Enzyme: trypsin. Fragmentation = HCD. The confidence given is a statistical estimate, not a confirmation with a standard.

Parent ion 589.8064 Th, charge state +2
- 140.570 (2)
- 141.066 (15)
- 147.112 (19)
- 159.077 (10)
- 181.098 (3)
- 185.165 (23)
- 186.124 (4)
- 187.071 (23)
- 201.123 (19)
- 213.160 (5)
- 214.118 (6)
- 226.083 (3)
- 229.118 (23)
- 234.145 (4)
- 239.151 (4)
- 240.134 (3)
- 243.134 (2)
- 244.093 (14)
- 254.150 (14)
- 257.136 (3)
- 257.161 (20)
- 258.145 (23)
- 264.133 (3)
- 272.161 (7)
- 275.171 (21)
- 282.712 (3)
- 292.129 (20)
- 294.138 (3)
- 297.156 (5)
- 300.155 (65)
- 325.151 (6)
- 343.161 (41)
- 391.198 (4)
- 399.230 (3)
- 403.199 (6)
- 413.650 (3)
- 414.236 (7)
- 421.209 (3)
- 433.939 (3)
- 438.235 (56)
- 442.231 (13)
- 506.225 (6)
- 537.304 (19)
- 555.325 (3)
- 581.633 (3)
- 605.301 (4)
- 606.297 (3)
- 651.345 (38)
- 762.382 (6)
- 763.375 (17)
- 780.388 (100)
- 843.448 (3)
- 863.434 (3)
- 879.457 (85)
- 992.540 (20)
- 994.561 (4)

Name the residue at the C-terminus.
Lysine [K].

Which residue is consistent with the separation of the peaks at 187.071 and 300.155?
The gap equals 113.084 and corresponds to leucine or isoleucine (L/I), which has a residue mass of 113.084.

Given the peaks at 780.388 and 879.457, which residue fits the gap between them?
Taking the difference yields 99.069, in agreement with valine (V), residue mass 99.068.

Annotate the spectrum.
y1 +K at 147.112, y2 +Q at 275.171, y3 +Y at 438.235, y4 +V at 537.304, y5 +N at 651.345, y6 +E at 780.388, y7 +V at 879.457, y8 +I at 992.540, b2 +AD at 187.071, b3 +I at 300.155, y2-H2O at 257.161, y2-NH3 at 258.145, y3-NH3 at 421.209, y6-H2O at 762.382, a2 at 159.077, a3 at 272.161, IV-CO internal at 185.165, NV-CO internal at 186.124, DI-CO internal at 201.123, IV internal at 213.160, NV internal at 214.118, EN-H2O internal at 226.083, DI internal at 229.118, EN internal at 244.093, YQ-CO internal at 264.133, YQ internal at 292.129, VEN-H2O internal at 325.151, VEN internal at 343.161, VYQ internal at 391.198, VENV internal at 442.231, ENVY internal at 506.225

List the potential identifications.
ADIVENVYQK, firm

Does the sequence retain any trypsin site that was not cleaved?
The peptide contains none.

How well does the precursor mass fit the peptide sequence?
From the calculated m/z, 589.8062, an error of +0.3 ppm follows.

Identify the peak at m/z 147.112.
The peak at m/z 147.112 is y1: the last residue (K), charge 1+.